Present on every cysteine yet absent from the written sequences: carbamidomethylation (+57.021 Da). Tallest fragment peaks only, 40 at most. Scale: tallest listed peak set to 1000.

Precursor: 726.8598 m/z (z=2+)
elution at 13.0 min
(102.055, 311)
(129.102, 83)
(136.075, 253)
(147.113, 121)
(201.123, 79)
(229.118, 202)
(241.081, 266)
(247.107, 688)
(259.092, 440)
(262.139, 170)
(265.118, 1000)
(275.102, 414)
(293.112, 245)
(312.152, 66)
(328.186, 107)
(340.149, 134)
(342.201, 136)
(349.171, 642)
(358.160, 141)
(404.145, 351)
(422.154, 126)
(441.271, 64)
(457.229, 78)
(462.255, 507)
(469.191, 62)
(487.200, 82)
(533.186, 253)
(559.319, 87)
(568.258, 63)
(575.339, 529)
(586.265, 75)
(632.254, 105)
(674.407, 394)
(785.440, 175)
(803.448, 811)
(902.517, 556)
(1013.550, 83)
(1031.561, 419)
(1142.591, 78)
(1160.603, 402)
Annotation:
* 147.113 = y1
* 262.139 = y2
* 349.171 = y3
* 462.255 = y4
* 575.339 = y5
* 674.407 = y6
* 803.448 = y7
* 902.517 = y8
* 1031.561 = y9
* 1160.603 = y10
* 293.112 = b2
* 422.154 = b3
* 129.102 = y1-H2O
* 785.440 = y7-H2O
* 1013.550 = y9-H2O
* 1142.591 = y10-H2O
* 275.102 = b2-H2O
* 404.145 = b3-H2O
* 533.186 = b4-H2O
* 632.254 = b5-H2O
* 102.055 = a1
* 265.118 = a2
* 201.123 = int. LS
* 229.118 = int. EV
* 241.081 = int. EE-H2O
* 259.092 = int. EE
* 328.186 = int. VEV
* 340.149 = int. EEV-H2O
* 342.201 = int. EVL
* 358.160 = int. EEV
* 441.271 = int. VEVL
* 457.229 = int. EVEV
* 487.200 = int. EEVE
* 136.075 = imm(Y)
Sequence: EYEEVEVLLSDK (confidence 99%)
Mods: none
Chemical formula: C64H101N13O25
Backbone bonds with an ion: 10 of 11
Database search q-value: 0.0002
Measured neutral mass: 1451.705 Da

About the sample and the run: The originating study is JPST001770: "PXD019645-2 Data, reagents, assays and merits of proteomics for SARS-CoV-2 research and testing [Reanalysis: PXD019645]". Digest: trypsin. The mass spectrometer was Orbitrap Fusion Lumos.